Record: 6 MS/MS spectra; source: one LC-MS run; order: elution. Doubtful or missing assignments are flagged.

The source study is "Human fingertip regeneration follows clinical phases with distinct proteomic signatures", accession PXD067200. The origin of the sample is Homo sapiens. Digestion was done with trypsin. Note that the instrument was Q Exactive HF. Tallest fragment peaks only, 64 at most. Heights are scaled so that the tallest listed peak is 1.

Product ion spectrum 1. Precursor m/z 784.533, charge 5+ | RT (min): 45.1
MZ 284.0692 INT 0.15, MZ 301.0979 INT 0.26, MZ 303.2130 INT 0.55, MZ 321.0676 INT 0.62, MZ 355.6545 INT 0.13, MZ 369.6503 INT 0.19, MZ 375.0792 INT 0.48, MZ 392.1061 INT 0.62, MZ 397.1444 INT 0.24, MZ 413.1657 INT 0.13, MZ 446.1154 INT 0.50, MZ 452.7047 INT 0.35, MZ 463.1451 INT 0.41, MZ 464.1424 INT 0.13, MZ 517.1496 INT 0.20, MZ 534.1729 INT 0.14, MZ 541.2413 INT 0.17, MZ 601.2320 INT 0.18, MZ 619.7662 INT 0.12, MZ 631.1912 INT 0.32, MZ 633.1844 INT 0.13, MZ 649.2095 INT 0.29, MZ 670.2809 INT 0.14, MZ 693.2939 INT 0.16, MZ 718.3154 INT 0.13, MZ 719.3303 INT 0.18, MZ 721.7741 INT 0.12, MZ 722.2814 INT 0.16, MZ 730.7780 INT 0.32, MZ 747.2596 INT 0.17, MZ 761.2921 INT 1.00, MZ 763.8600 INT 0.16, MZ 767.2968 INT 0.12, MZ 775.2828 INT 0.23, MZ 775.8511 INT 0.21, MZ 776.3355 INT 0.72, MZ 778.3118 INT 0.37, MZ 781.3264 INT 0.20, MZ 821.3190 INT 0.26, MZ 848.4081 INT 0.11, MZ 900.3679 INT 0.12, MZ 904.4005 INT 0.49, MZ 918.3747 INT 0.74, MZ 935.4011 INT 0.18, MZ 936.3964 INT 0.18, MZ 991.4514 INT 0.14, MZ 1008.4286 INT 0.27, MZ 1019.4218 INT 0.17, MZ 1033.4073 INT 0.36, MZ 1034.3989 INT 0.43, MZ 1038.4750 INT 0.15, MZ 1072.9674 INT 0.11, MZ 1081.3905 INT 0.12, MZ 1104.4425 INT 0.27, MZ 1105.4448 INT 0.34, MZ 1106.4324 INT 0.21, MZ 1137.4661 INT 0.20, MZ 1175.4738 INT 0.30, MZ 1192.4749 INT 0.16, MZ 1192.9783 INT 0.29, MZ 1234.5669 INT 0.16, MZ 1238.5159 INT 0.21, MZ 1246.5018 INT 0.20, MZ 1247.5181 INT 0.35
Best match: HGSDFGHSSSYGQHGSGSGWSSSN[Deamidated]GPHGSVSGQSSGFGHK with an M+2 precursor
How sure: possible, 60%
Precursor neutral mass: 3917.629 Da (M+2 peak)
Peak identities: 369.6503 (b7(2+)), 397.1444 (b4), 413.1657 (b8(2+)), 601.2320 (b6), 991.4514 (y10), 1072.9674 (y22(2+)), 1234.5669 (y13)

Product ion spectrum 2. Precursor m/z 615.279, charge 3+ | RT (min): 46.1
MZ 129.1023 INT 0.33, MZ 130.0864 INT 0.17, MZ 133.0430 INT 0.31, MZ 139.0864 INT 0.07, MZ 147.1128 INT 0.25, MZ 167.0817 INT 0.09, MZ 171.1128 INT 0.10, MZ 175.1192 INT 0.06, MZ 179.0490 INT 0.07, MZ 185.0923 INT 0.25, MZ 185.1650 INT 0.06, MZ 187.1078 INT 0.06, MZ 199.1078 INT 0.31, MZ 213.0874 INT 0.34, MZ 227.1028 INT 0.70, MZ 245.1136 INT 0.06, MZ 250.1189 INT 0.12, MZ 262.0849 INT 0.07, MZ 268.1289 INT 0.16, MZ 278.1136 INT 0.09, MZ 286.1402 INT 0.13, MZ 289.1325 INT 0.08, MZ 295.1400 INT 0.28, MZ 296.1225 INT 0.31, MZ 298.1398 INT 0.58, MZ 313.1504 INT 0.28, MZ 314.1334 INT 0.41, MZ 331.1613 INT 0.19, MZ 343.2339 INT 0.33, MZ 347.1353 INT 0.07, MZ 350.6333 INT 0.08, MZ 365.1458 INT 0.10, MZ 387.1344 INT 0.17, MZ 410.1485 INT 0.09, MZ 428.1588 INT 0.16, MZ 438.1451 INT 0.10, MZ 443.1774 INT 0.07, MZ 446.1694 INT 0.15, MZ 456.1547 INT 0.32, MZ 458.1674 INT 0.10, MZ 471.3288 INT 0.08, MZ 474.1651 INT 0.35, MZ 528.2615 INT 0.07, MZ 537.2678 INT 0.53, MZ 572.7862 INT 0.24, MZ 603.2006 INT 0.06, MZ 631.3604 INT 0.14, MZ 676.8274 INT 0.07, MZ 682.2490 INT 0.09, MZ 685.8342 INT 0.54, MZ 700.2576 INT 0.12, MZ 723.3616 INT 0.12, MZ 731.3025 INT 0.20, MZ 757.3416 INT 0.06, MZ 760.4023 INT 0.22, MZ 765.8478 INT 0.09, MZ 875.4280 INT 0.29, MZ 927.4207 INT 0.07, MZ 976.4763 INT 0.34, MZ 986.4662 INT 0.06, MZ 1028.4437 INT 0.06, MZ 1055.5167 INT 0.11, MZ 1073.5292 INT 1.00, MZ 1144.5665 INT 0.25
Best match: [Delta:H(2)C(2)]-EGTC[Carbamidomethyl]PEAPTDEC[Carbamidomethyl]KPVK
How sure: probable, 90%
Source protein: Serotransferrin (TF, P02787)
Precursor neutral mass: 1842.815 Da
Peak identities: 129.1023 (y1-H2O), 130.0864 (y1-NH3), 133.0430 (imm(C(cam))), 147.1128 (y1), 171.1128 (int. PT-CO), 185.0923 (a2), 199.1078 (int. PT), 213.0874 (b2), 227.1028 (int. PE), 262.0849 (int. TC[Carbamidomethyl]), 286.1402 (a3), 289.1325 (int. C[Carbamidomethyl]K), 296.1225 (b3-H2O), 298.1398 (int. PEA), 314.1334 (b3), 343.2339 (y3), 387.1344 (int. C[Carbamidomethyl]PE), 443.1774 (int. PTDE), 446.1694 (a4), 456.1547 (b4-H2O), 458.1674 (int. C[Carbamidomethyl]PEA), 471.3288 (y4), 474.1651 (b4), 528.2615 (y9-H2O(2+)), 537.2678 (y9(2+)), 572.7862 (y10(2+)), 631.3604 (y5), 676.8274 (y12-H2O(2+)), 682.2490 (b6-H2O), 685.8342 (y12(2+)), 700.2576 (b6), 731.3025 (int. PTDEC[Carbamidomethyl]K), 757.3416 (y13-NH3(2+)), 760.4023 (y6), 765.8478 (y13(2+)), 875.4280 (y7), 976.4763 (y8), 1055.5167 (y9-H2O), 1073.5292 (y9), 1144.5665 (y10)

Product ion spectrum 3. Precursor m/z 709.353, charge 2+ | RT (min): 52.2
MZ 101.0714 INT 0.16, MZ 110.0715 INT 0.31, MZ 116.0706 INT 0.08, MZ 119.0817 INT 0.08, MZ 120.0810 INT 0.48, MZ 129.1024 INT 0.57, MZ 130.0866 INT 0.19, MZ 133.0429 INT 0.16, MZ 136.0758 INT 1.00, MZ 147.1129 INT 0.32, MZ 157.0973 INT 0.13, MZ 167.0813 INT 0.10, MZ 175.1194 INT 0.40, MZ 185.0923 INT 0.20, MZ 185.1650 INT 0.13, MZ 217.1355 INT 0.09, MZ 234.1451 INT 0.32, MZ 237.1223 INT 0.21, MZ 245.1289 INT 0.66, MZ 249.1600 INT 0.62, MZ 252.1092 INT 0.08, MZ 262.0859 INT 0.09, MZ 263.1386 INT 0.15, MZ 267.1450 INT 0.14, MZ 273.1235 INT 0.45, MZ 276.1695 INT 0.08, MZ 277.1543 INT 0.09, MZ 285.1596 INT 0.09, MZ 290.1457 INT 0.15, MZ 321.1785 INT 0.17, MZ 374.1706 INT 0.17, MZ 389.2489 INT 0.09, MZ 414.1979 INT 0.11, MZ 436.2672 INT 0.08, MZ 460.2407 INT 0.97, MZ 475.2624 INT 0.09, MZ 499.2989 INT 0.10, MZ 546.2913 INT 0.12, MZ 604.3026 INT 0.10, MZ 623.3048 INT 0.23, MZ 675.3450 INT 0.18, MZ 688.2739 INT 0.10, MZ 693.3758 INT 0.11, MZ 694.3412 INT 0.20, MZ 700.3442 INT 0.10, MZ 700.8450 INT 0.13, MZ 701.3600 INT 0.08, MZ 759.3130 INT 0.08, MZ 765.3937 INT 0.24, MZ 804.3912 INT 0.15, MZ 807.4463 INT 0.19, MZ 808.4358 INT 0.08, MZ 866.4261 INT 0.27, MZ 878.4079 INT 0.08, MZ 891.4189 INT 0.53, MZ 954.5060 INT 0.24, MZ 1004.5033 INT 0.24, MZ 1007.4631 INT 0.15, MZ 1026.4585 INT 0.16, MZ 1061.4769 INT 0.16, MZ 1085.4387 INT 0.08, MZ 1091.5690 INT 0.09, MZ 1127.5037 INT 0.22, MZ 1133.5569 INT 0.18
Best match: [Formyl]-KQELSEAEQATR
How sure: possible, 45%
Close rivals: K[Formyl]QELSEAEQATR (unlikely, 5%)
The peaks do not settle the modification site.
Precursor neutral mass: 1416.691 Da
Peak identities, taking the likeliest candidate: 101.0714 (imm(Q)), 129.1024 (a1), 157.0973 (b1), 175.1194 (y1), 267.1450 (b2-H2O), 276.1695 (y2), 285.1596 (b2), 414.1979 (b3), 475.2624 (y4), 604.3026 (y5), 675.3450 (y6), 700.3442 (prec-H2O(2+)), 700.8450 (prec-NH3(2+)), 804.3912 (y7), 891.4189 (y8), 1004.5033 (y9), 1133.5569 (y10)

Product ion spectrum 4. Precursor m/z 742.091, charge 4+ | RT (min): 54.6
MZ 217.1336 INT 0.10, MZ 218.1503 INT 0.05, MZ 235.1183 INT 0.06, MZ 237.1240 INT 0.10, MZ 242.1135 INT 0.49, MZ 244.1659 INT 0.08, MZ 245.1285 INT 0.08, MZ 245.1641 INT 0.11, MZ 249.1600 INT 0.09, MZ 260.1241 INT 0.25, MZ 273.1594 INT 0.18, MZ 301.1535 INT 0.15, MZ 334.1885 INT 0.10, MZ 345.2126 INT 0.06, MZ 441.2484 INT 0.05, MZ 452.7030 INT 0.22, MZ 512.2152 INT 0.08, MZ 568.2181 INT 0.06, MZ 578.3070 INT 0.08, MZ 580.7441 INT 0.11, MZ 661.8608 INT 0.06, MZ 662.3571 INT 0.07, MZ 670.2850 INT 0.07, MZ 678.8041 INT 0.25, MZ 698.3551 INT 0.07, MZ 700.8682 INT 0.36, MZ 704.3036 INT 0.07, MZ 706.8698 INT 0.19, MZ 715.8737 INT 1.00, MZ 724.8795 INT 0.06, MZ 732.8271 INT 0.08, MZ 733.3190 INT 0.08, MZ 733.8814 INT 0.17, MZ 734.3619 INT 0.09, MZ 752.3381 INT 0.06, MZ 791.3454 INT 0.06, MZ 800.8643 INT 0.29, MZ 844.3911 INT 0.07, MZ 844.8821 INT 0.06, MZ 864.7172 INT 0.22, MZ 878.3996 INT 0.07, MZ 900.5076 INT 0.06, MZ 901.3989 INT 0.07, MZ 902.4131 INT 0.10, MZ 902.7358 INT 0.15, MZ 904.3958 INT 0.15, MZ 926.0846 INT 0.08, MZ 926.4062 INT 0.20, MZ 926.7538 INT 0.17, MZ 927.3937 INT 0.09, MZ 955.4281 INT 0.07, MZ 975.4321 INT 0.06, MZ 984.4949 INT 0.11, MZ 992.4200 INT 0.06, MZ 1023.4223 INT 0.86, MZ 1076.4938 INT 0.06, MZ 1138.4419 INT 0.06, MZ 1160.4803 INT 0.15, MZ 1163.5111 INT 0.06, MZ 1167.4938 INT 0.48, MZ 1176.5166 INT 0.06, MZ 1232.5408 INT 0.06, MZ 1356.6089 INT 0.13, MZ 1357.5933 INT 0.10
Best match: TSALSAK[Trimethyl]SC[Carbamidomethyl]ESNSPFPVHPGTAEC[Carbamidomethyl]C[Carbamidomethyl]TK
How sure: unlikely, 35%
Precursor neutral mass: 2964.335 Da
Peak identities: 242.1135 (b3-H2O), 260.1241 (b3), 334.1885 (int. PVH), 441.2484 (int. PFPV), 512.2152 (y9(2+)), 568.2181 (y4), 578.3070 (int. PFPVH), 580.7441 (y10(2+)), 670.2850 (y12-NH3(2+)), 678.8041 (y12(2+)), 752.3381 (y13(2+)), 800.8643 (y14(2+)), 901.3989 (y16(2+)), 955.4281 (y26(3+)), 1023.4223 (y9), 1160.4803 (y10), 1356.6089 (y12)

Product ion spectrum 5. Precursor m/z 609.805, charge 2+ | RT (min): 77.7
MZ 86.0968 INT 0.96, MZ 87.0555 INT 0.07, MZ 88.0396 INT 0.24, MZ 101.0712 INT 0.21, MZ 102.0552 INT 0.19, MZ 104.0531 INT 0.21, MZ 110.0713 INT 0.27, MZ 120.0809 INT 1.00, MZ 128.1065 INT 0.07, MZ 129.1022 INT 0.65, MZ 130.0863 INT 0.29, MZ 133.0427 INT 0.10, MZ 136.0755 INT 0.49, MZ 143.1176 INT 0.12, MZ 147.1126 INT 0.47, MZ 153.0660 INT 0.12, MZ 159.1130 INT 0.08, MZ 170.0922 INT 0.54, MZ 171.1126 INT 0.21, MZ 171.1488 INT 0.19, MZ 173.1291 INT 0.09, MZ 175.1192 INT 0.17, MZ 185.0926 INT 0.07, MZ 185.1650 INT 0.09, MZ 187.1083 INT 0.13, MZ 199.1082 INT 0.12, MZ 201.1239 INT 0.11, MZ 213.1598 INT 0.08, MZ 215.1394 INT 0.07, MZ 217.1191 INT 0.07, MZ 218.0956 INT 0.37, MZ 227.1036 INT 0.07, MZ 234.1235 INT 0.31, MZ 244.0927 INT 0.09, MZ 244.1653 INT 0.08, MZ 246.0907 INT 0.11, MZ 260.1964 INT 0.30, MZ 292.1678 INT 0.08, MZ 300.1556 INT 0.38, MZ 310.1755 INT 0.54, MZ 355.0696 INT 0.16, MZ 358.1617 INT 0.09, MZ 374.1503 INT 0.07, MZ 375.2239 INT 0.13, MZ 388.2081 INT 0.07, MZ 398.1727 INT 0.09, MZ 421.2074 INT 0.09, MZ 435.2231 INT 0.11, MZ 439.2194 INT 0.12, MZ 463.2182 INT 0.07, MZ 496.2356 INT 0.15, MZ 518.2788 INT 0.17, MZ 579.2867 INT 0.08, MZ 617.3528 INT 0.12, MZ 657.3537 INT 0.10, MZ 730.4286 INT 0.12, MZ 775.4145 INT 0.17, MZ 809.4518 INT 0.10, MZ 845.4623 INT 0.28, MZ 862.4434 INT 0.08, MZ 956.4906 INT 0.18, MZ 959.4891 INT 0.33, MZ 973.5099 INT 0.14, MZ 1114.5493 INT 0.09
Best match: NMQDLVE[Methyl]DLK
How sure: probable, 90%
Precursor neutral mass: 1217.595 Da
Peak identities: 86.0968 (imm(L/I)), 87.0555 (a1), 88.0396 (imm(D)), 101.0712 (imm(Q)), 104.0531 (imm(M)), 129.1022 (y1-H2O), 130.0863 (y1-NH3), 147.1126 (y1), 218.0956 (a2), 246.0907 (b2), 260.1964 (y2), 358.1617 (int. VE[Methyl]D), 374.1503 (b3), 375.2239 (y3), 518.2788 (y4), 617.3528 (y5), 730.4286 (y6), 845.4623 (y7), 956.4906 (y8-NH3), 973.5099 (y8)

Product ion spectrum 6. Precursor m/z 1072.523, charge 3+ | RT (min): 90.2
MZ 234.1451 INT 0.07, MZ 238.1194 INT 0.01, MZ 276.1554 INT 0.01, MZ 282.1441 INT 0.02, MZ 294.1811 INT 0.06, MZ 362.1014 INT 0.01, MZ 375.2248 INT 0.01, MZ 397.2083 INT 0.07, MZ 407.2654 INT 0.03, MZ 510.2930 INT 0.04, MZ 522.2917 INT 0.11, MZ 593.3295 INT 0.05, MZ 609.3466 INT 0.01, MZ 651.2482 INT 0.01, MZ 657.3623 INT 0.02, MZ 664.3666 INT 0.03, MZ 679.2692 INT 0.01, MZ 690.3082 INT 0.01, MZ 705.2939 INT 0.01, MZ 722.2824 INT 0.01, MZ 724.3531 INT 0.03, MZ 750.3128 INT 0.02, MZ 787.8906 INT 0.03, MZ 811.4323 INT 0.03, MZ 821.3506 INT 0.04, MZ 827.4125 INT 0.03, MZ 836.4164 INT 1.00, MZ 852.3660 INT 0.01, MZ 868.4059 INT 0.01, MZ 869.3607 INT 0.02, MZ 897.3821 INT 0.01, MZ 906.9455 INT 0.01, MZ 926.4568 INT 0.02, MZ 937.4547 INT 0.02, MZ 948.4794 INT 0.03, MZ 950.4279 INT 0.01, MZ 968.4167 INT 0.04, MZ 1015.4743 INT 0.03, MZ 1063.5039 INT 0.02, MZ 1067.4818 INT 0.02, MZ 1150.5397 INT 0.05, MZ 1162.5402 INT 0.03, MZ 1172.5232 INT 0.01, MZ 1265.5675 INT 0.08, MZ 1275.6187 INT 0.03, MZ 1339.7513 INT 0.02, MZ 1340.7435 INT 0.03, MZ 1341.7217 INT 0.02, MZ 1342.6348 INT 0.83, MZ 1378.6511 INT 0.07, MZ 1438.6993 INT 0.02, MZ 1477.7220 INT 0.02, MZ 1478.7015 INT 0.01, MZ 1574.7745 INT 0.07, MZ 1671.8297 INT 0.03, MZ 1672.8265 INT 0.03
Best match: MIELIMNEIM[Oxidation]DHGPPVNWEDIAGVEFAK with an M+1 precursor
How sure: unlikely, 25%
Close rivals: MIELIM[Oxidation]NEIMDHGPPVNWEDIAGVEFAK with an M+1 precursor (unlikely, 20%); M[Oxidation]IELIMNEIMDHGPPVNWEDIAGVEFAK with an M+1 precursor (unlikely, 15%)
The peaks do not settle the modification site.
Precursor neutral mass: 3214.547 Da (M+1 peak)
Peak identities, taking the likeliest candidate: 294.1811 (int. PPV), 593.3295 (y5), 787.8906 (y14(2+)), 827.4125 (b7-H2O), 836.4164 (y15(2+)), 1378.6511 (y12), 1477.7220 (y13), 1574.7745 (y14), 1671.8297 (y15), 1672.8265 (y15 isotope)